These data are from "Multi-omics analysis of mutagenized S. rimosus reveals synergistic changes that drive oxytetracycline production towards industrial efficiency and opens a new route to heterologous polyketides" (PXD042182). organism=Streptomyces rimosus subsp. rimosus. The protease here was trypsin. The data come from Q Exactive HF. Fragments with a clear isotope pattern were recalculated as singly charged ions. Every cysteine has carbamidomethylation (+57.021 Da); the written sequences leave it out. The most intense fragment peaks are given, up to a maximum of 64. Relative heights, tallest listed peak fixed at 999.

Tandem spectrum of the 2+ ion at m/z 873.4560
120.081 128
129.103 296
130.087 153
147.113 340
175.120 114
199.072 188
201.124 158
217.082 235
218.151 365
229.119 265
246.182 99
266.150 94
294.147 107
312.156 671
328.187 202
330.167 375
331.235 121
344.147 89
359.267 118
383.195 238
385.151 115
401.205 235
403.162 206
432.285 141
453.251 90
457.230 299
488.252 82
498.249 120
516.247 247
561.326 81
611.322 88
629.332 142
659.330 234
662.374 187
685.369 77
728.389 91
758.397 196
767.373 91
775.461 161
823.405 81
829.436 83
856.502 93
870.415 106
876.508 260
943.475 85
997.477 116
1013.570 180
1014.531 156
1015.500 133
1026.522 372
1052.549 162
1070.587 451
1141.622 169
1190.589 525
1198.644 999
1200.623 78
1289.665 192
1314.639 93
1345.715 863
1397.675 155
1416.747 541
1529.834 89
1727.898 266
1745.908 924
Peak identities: 147.113 = y1 +K | 218.151 = y2 +A | 331.235 = y3 +L | 432.285 = y4 +T | 561.326 = y5 +E | 662.374 = y6 +T | 775.461 = y7 +L | 876.508 = y8 +T | 1013.570 = y9 +H | 1070.587 = y10 +G | 1141.622 = y11 +A | 1198.644 = y12 +G | 1345.715 = y13 +F | 1416.747 = y14 +A | 1529.834 = y15 +L | 217.082 = b2 +ES | 330.167 = b3 +L | 401.205 = b4 +A | 870.415 = b9 | 1314.639 = b13 | 129.103 = y1-H2O | 130.087 = y1-NH3 | 201.124 = y2-NH3 | 199.072 = b2-H2O | 312.156 = b3-H2O | 383.195 = b4-H2O | 1397.675 = b14-H2O | 1745.908 = p | 120.081 = immonium F
Likeliest peptide: ESLAFGAGHTLTETLAK (prob. 99%)
Modifications: none
Calculated monoisotopic mass: 1744.8996 Da
Explained intensity: 62%
Backbone bonds with an ion: 15 of 16
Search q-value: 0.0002
Organism: Streptomyces rimosus
Neutral mass: 1744.897 Da
Residues the ladder does not order: E1-S2